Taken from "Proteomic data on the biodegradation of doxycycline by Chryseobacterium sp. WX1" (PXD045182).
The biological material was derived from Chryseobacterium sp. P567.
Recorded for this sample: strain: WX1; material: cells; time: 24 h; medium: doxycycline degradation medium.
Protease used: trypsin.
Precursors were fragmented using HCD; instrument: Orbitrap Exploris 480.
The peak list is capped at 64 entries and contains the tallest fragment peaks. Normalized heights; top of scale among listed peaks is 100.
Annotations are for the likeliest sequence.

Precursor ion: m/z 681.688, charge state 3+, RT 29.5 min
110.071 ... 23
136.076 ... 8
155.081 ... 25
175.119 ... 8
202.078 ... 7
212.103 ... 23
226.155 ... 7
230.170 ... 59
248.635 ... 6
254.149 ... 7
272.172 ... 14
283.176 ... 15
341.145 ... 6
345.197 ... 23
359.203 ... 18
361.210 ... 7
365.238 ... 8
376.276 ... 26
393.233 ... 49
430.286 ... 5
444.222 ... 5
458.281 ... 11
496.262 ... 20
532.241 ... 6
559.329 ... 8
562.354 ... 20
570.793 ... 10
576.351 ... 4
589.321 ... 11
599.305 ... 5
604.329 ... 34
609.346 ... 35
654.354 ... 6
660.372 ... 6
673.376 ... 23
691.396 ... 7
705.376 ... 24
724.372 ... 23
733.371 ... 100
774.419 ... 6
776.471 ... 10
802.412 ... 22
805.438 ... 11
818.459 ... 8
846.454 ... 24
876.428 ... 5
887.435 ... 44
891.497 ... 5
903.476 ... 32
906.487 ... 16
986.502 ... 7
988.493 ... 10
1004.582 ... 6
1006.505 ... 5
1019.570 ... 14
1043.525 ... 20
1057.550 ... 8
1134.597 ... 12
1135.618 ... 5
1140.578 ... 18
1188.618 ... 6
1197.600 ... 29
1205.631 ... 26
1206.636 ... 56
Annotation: 175.119 y1 +R | 272.172 y2 +P | 359.203 y3 +S | 496.262 y4 +H | 248.635 y4^2+ | 609.346 y5 +I | 724.372 y6 +D | 887.435 y7 +Y | 444.222 y7^2+ | 986.502 y8 +V | 1043.525 y9 +G | 1140.578 y10 +P | 570.793 y10^2+ | 1197.600 y11 +G | 599.305 y11^2+ | 393.233 b1 +[TMT6plex]-Y | 604.329 b3 +PN | 733.371 b4 +E | 846.454 b5 +I | 903.476 b6 +G | 1057.550 b8 +PG | 365.238 a1 | 705.376 a4 | 818.459 a5 | 155.081 internal-GP | 212.103 internal-PN | 254.149 internal-PGV | 341.145 internal-PNE | 532.241 internal-PGVYD | 110.071 Imm-H | 136.076 Imm-Y | 230.170 intact tag
Match: [TMT6plex]-YPNEIGPGVYDIHSPR, 99%
Modified residues: a TMT 6/10/11-plex tag on the N-terminus | Molecular formula: C90[13C]4H140N23[15N]O27 | Share of listed intensity explained: 64% | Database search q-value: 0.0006